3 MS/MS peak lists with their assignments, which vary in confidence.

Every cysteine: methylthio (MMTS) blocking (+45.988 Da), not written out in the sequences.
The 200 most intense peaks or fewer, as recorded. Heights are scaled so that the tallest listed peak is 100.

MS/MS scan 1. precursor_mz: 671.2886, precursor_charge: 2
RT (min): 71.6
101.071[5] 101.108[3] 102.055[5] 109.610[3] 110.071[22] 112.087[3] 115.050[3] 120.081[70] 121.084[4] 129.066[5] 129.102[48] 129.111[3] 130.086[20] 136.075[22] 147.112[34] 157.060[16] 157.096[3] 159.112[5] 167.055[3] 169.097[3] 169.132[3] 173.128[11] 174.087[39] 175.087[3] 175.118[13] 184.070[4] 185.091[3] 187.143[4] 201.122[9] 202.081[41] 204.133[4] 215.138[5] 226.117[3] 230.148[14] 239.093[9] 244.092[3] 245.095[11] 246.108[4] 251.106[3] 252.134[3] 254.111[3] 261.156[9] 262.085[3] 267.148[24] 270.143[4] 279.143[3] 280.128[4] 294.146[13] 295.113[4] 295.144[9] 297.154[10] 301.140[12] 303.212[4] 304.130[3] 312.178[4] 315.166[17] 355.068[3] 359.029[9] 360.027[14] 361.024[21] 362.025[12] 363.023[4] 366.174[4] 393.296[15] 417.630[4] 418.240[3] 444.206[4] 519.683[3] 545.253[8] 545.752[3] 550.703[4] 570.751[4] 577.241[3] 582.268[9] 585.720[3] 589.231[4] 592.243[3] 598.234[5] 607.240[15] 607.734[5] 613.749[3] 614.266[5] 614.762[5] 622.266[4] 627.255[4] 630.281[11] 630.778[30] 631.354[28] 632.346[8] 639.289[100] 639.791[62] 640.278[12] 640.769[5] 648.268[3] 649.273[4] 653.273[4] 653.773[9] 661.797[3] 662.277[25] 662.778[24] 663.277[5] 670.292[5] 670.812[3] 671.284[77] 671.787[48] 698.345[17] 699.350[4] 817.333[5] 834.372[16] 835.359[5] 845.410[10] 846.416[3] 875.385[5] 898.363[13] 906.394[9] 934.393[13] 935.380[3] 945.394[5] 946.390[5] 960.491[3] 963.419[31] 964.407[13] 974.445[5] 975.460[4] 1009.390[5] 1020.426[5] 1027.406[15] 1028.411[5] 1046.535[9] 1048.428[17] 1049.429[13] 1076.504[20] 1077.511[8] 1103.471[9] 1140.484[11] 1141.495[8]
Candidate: none found

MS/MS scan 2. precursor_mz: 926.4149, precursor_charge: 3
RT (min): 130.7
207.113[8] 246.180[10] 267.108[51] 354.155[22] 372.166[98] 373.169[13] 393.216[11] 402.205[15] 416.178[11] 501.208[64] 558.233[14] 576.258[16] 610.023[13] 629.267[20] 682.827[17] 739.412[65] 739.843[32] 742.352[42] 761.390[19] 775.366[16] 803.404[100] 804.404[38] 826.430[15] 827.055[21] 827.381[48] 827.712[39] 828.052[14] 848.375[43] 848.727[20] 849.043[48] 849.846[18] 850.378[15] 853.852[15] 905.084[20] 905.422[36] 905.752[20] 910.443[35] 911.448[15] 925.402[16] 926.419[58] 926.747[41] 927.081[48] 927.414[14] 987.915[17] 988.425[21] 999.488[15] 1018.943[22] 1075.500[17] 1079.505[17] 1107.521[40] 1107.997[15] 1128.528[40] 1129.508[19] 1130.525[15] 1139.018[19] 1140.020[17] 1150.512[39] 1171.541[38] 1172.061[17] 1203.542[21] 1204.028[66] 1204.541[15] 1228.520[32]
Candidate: AYHEQLSVAEITNACFEPANQM(ox)VK and a sodium ion in place of a proton (+21.982 Da), position not fixed by the fragments
Confidence in the match: 0.90
Identified fragments:
y2 246.180
y3 393.216
y7 803.404
y7 2+ 402.205
y10 1228.520
y20 2+ 1139.018
y21 2+ 1203.542
b3 372.166
b4 501.208
b5 629.267
b6 742.352
b9 999.488
b10 1150.512
b12 2+ 682.827
b13 2+ 739.843
b14 2+ 775.366
b17 2+ 987.915
y7-CH4SO 739.412
y21-CH4SO 2+ 1171.541
b3-H2O 354.155
b8-H2O 910.443
a2 207.113
precursor-CH4SO 3+ 905.084
precursor 3+ 926.419
int. HE 267.108
int. YHEQ 558.233
b3 13C 373.169
y7 13C 804.404
precursor-CH4SO 3+ 13C 905.422
precursor-CH4SO 3+ 13C2 905.752
b8-H2O 13C 911.448
precursor 3+ 13C 926.747
precursor 3+ 13C2 927.081
precursor 3+ 13C3 927.414
b17 2+ 13C 988.425

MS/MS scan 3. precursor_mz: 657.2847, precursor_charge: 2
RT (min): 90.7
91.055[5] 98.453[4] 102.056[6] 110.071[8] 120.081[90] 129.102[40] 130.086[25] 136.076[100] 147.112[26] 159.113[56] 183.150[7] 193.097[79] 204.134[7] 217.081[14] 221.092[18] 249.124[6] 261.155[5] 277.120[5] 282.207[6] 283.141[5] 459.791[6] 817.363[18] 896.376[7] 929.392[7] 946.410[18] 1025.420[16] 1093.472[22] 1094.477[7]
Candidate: GYFEYIEENK with a sodium ion in place of a proton (+21.982 Da); the site is not settled
Confidence in the match: 0.90
Identified fragments:
y1 147.112
y2 261.155
y6 817.363
y7 946.410
y8 1093.472
b2 221.092
y1-H2O 129.102
y1-NH3 130.086
y7-NH3 929.392
a2 193.097
int. FE-CO 249.124
int. FE 277.120
imm. E 102.056
imm. F 120.081
imm. Y 136.076
y8 13C 1094.477

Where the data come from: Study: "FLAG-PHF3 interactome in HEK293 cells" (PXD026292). In terms of species, the sample is from Homo sapiens. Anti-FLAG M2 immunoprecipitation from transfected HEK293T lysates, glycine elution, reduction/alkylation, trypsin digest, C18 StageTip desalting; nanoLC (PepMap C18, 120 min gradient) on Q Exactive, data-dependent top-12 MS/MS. Conditions of this sample: strain: HEK293T; material: cells (anti-FLAG immunoprecipitate); time: 48 h after transfection; extract: glycine eluate, trypsin digest. Cleaved with trypsin. The measurements used Q Exactive as the mass spectrometer and HCD for fragmentation.